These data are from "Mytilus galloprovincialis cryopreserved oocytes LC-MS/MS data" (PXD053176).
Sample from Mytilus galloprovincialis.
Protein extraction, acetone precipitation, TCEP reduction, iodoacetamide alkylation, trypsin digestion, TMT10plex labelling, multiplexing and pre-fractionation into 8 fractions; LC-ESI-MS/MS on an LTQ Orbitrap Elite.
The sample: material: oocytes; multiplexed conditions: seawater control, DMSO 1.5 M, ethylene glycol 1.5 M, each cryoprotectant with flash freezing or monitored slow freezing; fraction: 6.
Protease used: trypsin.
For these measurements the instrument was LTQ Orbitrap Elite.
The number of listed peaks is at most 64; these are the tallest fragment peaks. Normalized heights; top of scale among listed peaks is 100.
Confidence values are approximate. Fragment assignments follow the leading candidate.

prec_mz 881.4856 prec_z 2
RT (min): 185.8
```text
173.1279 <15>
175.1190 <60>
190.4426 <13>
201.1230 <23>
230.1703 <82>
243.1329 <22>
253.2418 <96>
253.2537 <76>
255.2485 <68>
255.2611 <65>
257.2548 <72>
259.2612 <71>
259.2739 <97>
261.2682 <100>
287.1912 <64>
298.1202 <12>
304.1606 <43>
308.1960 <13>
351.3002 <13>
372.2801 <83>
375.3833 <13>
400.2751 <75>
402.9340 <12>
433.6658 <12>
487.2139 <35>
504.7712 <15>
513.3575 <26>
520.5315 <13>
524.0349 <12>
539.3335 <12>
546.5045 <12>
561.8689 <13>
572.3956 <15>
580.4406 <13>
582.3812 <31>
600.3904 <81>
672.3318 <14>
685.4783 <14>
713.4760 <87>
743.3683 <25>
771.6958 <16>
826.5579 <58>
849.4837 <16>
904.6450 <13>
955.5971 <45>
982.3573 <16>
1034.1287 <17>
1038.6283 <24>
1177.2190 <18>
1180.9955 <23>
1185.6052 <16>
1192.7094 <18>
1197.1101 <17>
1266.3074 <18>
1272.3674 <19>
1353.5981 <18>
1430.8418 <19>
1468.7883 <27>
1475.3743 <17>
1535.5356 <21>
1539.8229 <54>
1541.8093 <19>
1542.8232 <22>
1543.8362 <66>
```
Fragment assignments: 175.12 = y1+, 304.16 = y2+, 287.19 = b1+, 400.28 = b2+, 513.36 = b3+, 600.39 = b4+, 713.48 = b5+, 826.56 = b6+, 955.60 = b7+, 743.37 = y6-CH4SO+, 1185.61 = y10-CH4SO+, 582.38 = b4-H2O+, 372.28 = a2+, 572.40 = a4+, 685.48 = a5+, 849.48 = prec-CH4SO++, 230.17 = intact tag
Assignment: (tmt)-GILSLLEM(ox)NLEER [99%]
Modified residues: a TMT 6/10/11-plex tag on the N-terminus and oxidation on M8
Elemental formula: C73[13C]4H133N18[15N]O25S
Theoretical neutral mass: 1760.9545 Da
Mass error: +1.2 ppm
Explained intensity: 37%
Cleavages seen: 9 of 12
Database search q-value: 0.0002
Source protein: Vitellogenin (MGAL_10B083961, A0A8B6F3S5)
Residues: 144-156
Organism: Mytilus galloprovincialis